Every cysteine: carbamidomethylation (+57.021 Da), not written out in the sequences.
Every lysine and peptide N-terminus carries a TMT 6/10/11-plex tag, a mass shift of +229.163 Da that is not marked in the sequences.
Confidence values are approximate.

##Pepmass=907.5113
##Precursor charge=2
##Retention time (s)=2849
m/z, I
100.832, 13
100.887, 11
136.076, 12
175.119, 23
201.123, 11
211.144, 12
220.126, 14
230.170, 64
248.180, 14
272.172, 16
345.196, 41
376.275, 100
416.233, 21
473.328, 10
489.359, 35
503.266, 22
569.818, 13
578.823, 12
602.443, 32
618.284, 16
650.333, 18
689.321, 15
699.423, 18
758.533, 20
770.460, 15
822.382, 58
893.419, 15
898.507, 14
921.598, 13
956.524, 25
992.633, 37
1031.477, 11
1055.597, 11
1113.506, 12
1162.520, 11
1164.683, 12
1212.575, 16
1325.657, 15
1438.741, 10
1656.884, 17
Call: DASFGN(deam)AYGVLIK
Posterior probability: 99%
Molecular formula: C78[13C]8H134N16[15N]2O24 | Calculated mass: 1813.0027 Da | Mass error: +2.9 ppm | Share of listed intensity explained: 66% | Backbone bonds with an ion: 11 of 12 | Observed mass: 1813.008 Da
Interpreted peaks: 136.08 -> imm Y; 230.17 -> whole tag; 345.20 -> b1; 376.28 -> y1; 416.23 -> b2; 489.36 -> y2; 503.27 -> b3; 602.44 -> y3; 650.33 -> b4; 758.53 -> y5; 822.38 -> b6; 893.42 -> b7; 898.51 -> parent-H2O++; 921.60 -> y6; 992.63 -> y7; 1113.51 -> b9; 1164.68 -> y9; 1212.58 -> b10; 1325.66 -> b11; 1438.74 -> b12

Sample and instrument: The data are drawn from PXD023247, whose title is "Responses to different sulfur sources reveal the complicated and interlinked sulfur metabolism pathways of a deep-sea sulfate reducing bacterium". Source organism: Oceanidesulfovibrio marinus. Sample conditions: run type: fraction series; strain: CS1; material: cells. Enzyme used for proteolysis: trypsin. The instrument in this experiment was Q Exactive Plus; ions were fragmented by HCD.